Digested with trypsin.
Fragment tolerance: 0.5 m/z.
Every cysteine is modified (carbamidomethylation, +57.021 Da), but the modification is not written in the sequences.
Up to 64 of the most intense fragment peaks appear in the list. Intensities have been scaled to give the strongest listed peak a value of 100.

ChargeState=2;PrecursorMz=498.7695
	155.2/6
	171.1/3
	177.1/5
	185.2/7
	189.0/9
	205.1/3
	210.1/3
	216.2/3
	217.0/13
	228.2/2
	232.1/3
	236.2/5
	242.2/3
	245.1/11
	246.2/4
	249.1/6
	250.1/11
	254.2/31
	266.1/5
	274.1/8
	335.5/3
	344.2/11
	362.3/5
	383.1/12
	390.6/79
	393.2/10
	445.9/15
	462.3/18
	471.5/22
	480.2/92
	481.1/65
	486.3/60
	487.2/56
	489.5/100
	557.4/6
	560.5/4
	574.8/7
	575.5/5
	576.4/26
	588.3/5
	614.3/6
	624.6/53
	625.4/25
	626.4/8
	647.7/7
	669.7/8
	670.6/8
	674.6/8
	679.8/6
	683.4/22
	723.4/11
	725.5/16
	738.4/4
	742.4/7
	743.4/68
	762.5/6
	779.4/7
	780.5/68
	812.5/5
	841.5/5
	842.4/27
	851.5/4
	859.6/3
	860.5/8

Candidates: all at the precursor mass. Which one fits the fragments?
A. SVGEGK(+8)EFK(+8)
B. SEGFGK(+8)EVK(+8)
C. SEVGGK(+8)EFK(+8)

B, namely SEGFGK(+8)EVK(+8).

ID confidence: 99%
Fragment annotation:
- 155.2: y1
- 254.2: y2
- 383.1: y3
- 576.4: y5
- 723.4: y6
- 362.3: y6++
- 780.5: y7
- 390.6: y7++
- 217.0: b2
- 274.1: b3
- 614.3: b6
- 743.4: b7
- 842.4: b8
- 236.2: y2-H2O
- 762.5: y7-H2O
- 189.0: a2
- 393.2: a4
- 489.5: prec-H2O++